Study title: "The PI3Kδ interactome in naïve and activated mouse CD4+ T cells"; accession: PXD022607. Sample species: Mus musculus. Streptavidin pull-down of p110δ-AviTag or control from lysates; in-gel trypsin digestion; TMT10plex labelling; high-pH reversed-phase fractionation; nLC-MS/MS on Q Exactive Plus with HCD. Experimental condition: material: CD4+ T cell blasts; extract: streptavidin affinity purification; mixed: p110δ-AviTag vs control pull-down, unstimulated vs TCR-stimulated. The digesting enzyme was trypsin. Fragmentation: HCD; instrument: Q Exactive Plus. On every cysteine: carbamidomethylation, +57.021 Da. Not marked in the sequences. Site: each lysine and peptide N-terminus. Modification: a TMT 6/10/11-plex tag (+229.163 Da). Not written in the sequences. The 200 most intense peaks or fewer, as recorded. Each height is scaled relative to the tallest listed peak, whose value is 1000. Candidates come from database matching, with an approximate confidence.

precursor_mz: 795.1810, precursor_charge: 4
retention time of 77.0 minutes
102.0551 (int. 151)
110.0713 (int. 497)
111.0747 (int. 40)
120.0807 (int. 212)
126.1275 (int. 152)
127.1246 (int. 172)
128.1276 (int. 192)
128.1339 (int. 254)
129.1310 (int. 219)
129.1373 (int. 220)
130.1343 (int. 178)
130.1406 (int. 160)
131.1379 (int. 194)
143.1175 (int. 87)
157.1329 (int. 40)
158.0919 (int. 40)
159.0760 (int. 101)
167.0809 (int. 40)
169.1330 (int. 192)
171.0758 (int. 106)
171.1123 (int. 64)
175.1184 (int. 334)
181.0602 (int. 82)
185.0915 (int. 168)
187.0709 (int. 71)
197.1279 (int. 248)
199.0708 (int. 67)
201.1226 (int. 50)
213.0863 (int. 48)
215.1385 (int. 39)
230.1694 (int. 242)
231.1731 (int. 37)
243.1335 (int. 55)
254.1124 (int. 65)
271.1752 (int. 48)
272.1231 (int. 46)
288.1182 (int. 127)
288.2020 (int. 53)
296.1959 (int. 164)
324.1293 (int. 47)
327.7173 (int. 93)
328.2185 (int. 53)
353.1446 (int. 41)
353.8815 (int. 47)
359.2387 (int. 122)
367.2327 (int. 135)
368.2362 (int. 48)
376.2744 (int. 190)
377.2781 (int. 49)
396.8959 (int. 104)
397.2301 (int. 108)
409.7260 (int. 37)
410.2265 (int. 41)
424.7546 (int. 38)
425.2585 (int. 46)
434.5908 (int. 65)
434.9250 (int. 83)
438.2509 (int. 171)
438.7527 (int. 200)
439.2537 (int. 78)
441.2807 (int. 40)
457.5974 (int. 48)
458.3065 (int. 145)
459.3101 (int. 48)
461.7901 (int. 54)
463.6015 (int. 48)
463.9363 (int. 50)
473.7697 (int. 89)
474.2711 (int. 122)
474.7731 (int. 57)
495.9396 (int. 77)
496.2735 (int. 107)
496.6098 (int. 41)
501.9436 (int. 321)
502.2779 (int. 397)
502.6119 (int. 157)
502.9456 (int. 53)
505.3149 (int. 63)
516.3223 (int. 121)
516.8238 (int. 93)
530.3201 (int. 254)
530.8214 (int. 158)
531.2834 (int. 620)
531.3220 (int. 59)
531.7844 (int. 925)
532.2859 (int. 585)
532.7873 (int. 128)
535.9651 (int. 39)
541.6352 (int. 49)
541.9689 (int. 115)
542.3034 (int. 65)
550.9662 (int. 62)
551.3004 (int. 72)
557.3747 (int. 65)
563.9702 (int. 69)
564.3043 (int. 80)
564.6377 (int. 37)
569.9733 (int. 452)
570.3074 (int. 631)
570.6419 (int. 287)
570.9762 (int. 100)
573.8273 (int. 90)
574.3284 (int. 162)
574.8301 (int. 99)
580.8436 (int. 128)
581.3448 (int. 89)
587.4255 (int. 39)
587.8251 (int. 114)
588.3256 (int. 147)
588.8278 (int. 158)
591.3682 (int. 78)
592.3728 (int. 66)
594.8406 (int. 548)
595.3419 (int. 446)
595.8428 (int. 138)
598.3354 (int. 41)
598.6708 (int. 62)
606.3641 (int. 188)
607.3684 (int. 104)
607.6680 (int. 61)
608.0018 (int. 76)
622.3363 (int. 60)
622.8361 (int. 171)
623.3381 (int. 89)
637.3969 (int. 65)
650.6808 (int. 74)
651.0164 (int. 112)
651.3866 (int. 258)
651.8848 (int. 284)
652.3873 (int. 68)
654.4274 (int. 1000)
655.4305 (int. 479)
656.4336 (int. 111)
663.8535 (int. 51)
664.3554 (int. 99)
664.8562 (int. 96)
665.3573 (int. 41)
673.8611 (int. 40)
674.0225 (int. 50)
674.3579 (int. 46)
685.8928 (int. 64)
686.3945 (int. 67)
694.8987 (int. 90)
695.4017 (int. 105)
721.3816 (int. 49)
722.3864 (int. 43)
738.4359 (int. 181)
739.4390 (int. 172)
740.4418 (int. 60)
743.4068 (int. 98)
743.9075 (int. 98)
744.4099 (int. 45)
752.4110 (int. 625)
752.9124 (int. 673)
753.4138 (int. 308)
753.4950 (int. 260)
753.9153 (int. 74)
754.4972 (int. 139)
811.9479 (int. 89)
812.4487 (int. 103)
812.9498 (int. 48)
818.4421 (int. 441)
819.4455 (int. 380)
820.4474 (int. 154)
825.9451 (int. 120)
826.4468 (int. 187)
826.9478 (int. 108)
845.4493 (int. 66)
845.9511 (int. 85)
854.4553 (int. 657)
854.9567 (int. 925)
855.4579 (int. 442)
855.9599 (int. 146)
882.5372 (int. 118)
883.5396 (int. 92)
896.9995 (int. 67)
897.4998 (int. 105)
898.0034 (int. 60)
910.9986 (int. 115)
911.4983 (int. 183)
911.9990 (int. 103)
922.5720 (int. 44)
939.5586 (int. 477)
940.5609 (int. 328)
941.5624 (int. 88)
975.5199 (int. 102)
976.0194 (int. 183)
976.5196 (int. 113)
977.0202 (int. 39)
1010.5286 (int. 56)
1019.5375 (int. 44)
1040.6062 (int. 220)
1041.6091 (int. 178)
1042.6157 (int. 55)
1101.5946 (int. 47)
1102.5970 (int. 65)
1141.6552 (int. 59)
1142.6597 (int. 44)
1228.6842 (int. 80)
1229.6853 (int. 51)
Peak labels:
y(1) +R: 175.1184
y(2) +I: 288.2020
y(3) +A: 359.2387
y(4) +V: 458.3065
y(5) +V: 557.3747
y(6) +P: 654.4274
y(6)^2: 327.7173
y(7) +V: 753.4950
y(8) +E: 882.5372
y(9) +G: 939.5586
y(10) +T: 1040.6062
y(11) +T: 1141.6552
y(12) +S: 1228.6842
b(1) +K: 587.4255
b(4) +TFS: 922.5720
b(4)^2: 461.7901
b(5)^2 +H: 530.3201
b(5)^3: 353.8815
b(6)^2 +E: 594.8406
b(6)^3: 396.8959
b(7)^2 +L: 651.3866
b(7)^3: 434.5908
b(8)^2 +S: 694.8987
b(8)^3: 463.6015
b(9)^2 +D: 752.4110
b(9)^3: 501.9436
b(10)^2 +F: 825.9451
b(10)^3: 550.9662
b(11)^2 +G: 854.4553
b(11)^3: 569.9733
b(12)^2 +L: 910.9986
b(12)^3: 607.6680
b(13)^2 +E: 975.5199
b(13)^3: 650.6808
y(1)-NH3: 158.0919
y(2)-NH3: 271.1752
y(4)-NH3: 441.2807
y(6)-NH3: 637.3969
b(8)-H2O^2: 685.8928
b(9)-H2O^2: 743.4068
b(11)-H2O^2: 845.4493
b(14)-NH3^2: 1010.5286
GL-CO internal: 143.1175
TG internal: 159.0760
VP-CO internal: 169.1330
GL internal: 171.1123
GE internal: 187.0709
VP internal: 197.1279
LS internal: 201.1226
EL-CO internal: 215.1385
EL internal: 243.1335
TGE internal: 288.1182
VPV internal: 296.1959
PVVA internal: 367.2327
imm E: 102.0551
imm H: 110.0713
imm F: 120.0807
cleaved tag: 230.1694
reporter ion: 126.1275
reporter ion: 127.1246
reporter ion: 128.1276
reporter ion: 128.1339
reporter ion: 129.1310
reporter ion: 129.1373
reporter ion: 130.1343
reporter ion: 130.1406
reporter ion: 131.1379
imm H M+1: 111.0747
cleaved tag M+1: 231.1731
y(6)^2 M+1: 328.2185
PVVA internal M+1: 368.2362
b(6)^3 M+1: 397.2301
b(7)^3 M+1: 434.9250
y(4) M+1: 459.3101
b(8)^3 M+1: 463.9363
b(9)^3 M+1: 502.2779
b(9)^3 M+2: 502.6119
b(9)^3 M+3: 502.9456
b(5)^2 M+1: 530.8214
b(5)^2 M+2: 531.3220
b(10)^3 M+1: 551.3004
b(11)^3 M+1: 570.3074
b(11)^3 M+2: 570.6419
b(11)^3 M+3: 570.9762
b(6)^2 M+1: 595.3419
b(6)^2 M+2: 595.8428
b(12)^3 M+1: 608.0018
b(13)^3 M+1: 651.0164
b(7)^2 M+1: 651.8848
b(7)^2 M+2: 652.3873
y(6) M+1: 655.4305
y(6) M+2: 656.4336
b(8)-H2O^2 M+1: 686.3945
b(8)^2 M+1: 695.4017
b(9)-H2O^2 M+1: 743.9075
b(9)-H2O^2 M+2: 744.4099
b(9)^2 M+1: 752.9124
b(9)^2 M+2: 753.4138
b(9)^2 M+3: 753.9153
y(7) M+1: 754.4972
b(10)^2 M+1: 826.4468
b(10)^2 M+2: 826.9478
b(11)-H2O^2 M+1: 845.9511
b(11)^2 M+1: 854.9567
b(11)^2 M+2: 855.4579
b(11)^2 M+3: 855.9599
y(8) M+1: 883.5396
b(12)^2 M+1: 911.4983
b(12)^2 M+2: 911.9990
y(9) M+1: 940.5609
y(9) M+2: 941.5624
b(13)^2 M+1: 976.0194
b(13)^2 M+2: 976.5196
b(13)^2 M+3: 977.0202
y(10) M+1: 1041.6091
y(10) M+2: 1042.6157
y(11) M+1: 1142.6597
y(12) M+1: 1229.6853
Top candidate: KTFSHELSDFGLESTTGEVPVVAIR
Confidence: almost certain, 99%
Theoretical neutral mass: 3176.7123 Da
Bond coverage: 22 of 24
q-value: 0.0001
Organism: Mus musculus
Neutral mass: 3176.695 Da